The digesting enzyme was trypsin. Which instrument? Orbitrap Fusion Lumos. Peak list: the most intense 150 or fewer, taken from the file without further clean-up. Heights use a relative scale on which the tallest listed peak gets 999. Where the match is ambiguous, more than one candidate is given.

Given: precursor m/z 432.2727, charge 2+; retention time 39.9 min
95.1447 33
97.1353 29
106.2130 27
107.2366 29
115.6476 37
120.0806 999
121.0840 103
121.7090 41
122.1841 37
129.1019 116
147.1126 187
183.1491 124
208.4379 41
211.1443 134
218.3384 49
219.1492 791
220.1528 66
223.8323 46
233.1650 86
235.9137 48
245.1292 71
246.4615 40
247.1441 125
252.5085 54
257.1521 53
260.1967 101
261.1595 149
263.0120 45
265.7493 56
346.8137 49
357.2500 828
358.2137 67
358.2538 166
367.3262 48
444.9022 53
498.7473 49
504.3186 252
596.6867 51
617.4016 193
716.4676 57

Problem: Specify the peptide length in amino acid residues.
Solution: 7 residues.

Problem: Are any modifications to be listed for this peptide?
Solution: No reportable modification.

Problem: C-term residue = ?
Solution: The residue is lysine (K).

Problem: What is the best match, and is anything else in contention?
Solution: FVIFPIK
Probability: 0.99

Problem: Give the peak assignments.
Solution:
- Imm-F, 120.0806
- Imm-F M+1, 121.0840
- y1-H2O, 129.1019
- y1, 147.1126
- internal-PI-CO, 183.1491
- internal-PI, 211.1443
- a2, 219.1492
- a2 M+1, 220.1528
- internal-IF-CO, 233.1650
- internal-FP, 245.1292
- b2, 247.1441
- y2, 260.1967
- internal-IF, 261.1595
- y3, 357.2500
- internal-IFP, 358.2137
- y3 M+1, 358.2538
- y4, 504.3186
- y5, 617.4016
- y6, 716.4676

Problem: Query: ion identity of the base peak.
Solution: Peak at m/z 120.0806, assigned Imm-F: the immonium ion of phenylalanine.

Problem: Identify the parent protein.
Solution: ribonucleoside-diphosphate reductase (Fjoh_0522, A5FMM1), residues 15 to 21.

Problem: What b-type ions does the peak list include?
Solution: b2.

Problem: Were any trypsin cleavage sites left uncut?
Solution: None were missed.